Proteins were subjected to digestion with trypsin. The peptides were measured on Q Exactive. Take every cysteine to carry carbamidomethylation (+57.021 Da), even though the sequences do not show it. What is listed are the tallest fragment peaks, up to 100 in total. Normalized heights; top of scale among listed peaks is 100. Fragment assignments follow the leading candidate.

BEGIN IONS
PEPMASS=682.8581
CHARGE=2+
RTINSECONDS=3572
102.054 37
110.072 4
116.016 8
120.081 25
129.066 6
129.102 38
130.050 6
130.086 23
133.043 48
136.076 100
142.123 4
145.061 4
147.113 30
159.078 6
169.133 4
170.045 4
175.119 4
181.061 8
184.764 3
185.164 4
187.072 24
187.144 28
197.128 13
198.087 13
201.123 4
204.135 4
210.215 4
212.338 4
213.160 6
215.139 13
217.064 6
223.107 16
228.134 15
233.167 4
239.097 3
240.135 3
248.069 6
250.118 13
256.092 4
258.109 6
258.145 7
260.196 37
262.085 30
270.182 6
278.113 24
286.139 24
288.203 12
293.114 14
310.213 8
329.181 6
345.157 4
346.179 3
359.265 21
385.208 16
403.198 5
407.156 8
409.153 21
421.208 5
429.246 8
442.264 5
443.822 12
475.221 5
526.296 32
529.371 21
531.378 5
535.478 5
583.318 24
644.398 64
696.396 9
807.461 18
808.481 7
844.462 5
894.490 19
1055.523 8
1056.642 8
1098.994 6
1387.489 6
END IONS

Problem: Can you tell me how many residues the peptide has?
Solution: 13 residues in total.

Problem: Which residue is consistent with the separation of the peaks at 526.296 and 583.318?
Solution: The peaks are 57.022 apart, matching glycine (G) with residue mass 57.021.

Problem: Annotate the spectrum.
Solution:
- 147.113: y1
- 204.135: y2
- 429.246: y5
- 526.296: y6
- 583.318: y7
- 696.396: y8
- 262.085: b2
- 409.153: b3
- 129.102: y1-H2O
- 130.086: y1-NH3
- 258.145: y3-NH3
- 198.087: b2-CH4SO
- 345.157: b3-CH4SO
- 120.081: immonium F

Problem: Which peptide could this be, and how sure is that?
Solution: M[Oxidation]NFIFLGPPGAGK
Confidence in the match: secure, 99%
Close rivals: none in contention

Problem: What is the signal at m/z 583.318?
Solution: m/z 583.318: y7, the last 7 residues (GPPGAGK), charge 1+.